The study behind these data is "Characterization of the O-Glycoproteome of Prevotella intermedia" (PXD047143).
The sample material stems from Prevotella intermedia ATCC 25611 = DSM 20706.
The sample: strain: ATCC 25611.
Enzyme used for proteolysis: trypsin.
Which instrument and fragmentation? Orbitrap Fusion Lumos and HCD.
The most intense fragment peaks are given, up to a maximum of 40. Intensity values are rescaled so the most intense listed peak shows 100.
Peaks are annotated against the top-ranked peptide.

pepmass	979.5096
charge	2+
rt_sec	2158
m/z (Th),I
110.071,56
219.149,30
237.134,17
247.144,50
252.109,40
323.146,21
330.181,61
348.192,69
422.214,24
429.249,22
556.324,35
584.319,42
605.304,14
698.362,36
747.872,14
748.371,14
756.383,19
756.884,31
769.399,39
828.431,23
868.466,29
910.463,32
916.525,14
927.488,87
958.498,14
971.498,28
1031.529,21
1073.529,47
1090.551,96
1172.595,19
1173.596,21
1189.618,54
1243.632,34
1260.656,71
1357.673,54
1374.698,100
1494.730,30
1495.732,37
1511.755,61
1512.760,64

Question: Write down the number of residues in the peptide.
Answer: 17 residues in total.

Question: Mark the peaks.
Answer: 927.488 y8+, 1090.551 y9+ +Y, 1189.618 y10+ +V, 1260.656 y11+ +A, 1374.698 y12+ +N, 1511.755 y13+ +H, 756.383 y13++, 247.144 b2+ +VF, 348.192 b3+ +T, 584.319 b5+ +VH, 698.362 b6+ +N, 769.399 b7+ +A, 868.466 b8+ +V, 1031.529 b9+ +Y, 828.431 b14++, 910.463 y8-NH3+, 1073.529 y9-NH3+, 1172.595 y10-NH3+, 1243.632 y11-NH3+, 1357.673 y12-NH3+, 1494.730 y13-NH3+, 747.872 y13-NH3++, 330.181 b3-H2O+, 429.249 b4-H2O+, 219.149 a2+, 556.324 a5+, 237.134 internal VH, 252.109 internal HN, 323.146 internal HNA, 422.214 internal VHNA, 110.071 immonium H, 748.371 y13-NH3++ M+1, 756.884 y13++ M+1, 1173.596 y10-NH3+ M+1, 1495.732 y13-NH3+ M+1, 1512.760 y13+ M+1

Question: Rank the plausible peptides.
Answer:
#1 VFTVHNAVYPLREEVAN: firm